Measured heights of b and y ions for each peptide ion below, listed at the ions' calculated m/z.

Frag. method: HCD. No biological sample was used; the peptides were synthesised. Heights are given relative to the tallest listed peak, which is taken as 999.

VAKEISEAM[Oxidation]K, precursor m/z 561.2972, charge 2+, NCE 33
147.113 210 y1+
171.113 220 b2+
294.148 230 y2+
299.208 100 b3+
365.185 240 y3+
428.250 400 b4+
476.244 979 y8++
494.228 120 y4+
511.763 579 y9++
541.334 140 b5+
581.260 649 y5+
694.344 749 y6+
757.409 50 b7+
823.387 999 y7+
828.446 90 b8+
951.482 420 y8+
975.482 40 b9+
1022.519 120 y9+

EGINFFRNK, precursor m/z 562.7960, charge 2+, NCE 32
147.113 130 y1+
187.071 450 b2+
261.156 110 y2+
300.155 110 b3+
356.200 100 y5++
413.222 390 y6++
414.198 50 b4+
417.257 240 y3+
469.764 210 y7++
498.275 320 y8++
561.267 20 b5+
564.325 679 y4+
711.394 619 y5+
825.437 999 y6+
864.436 40 b7+
938.521 60 y7+
978.479 80 b8+
995.542 50 y8+

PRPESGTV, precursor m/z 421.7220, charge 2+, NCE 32
118.086 500 y1+
219.134 280 y2+
240.632 30 b4++
254.161 649 b2+
284.148 100 b5++
312.659 110 b6++
363.187 100 y4+
480.257 260 b4+
567.289 150 b5+
589.283 70 y6+
624.310 999 b6+
725.358 400 b7+
745.384 140 y7+

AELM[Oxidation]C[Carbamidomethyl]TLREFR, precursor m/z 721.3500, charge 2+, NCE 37
175.119 500 y1+
201.087 709 b2+
314.171 230 b3+
322.187 999 y2+
360.711 50 y5++
411.235 60 y6++
451.230 140 y3+
491.250 120 y7++
607.331 20 y4+
621.310 30 y9++
720.415 20 y5+
821.463 30 y6+
981.493 50 y7+
1120.513 20 b9+

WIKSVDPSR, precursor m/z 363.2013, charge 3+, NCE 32
175.119 200 y1+
180.106 110 y3++
262.151 150 y2+
300.171 10 b2+
359.204 999 y3+
394.717 40 y7++
474.231 70 y4+
515.298 10 b4+
573.299 30 y5+
660.331 190 y6+
788.426 10 y7+

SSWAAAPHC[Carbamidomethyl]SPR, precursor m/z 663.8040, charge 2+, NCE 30
175.071 10 b2+
272.172 40 y2+
359.204 40 y3+
361.151 110 b3+
377.177 150 y6++
412.695 40 y7++
432.188 110 b4+
448.214 70 y8++
483.732 110 y9++
503.225 100 b5+
519.234 50 y4+
574.262 40 b6+
576.772 150 y10++
620.288 30 y11++
656.293 50 y5+
753.346 999 y6+
808.374 10 b8+
824.383 360 y7+
895.420 420 y8+
966.457 260 y9+
1152.537 20 y10+

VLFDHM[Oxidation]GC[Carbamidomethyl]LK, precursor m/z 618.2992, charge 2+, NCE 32
147.113 370 y1+
213.160 999 b2+
260.197 170 y2+
360.228 30 b3+
381.175 390 y6++
420.228 80 y3+
438.689 210 y7++
477.249 430 y4+
488.704 20 b8++
512.223 809 y8++
568.765 669 y9++
612.314 100 b5+
624.284 310 y5+
759.349 40 b6+
761.343 390 y6+
816.371 30 b7+
876.370 390 y7+
976.402 90 b8+
1023.439 619 y8+
1089.486 50 b9+
1136.523 80 y9+

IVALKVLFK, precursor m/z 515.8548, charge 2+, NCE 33
147.113 150 y1+
213.160 390 b2+
284.197 160 b3+
294.181 100 y2+
374.260 50 y6++
397.281 30 b4+
407.265 140 y3+
409.779 250 y7++
459.313 310 y8++
506.334 160 y4+
525.376 170 b5+
624.444 80 b6+
634.429 210 y5+
737.528 30 b7+
747.513 220 y6+
818.550 999 y7+
884.597 10 b8+
917.618 200 y8+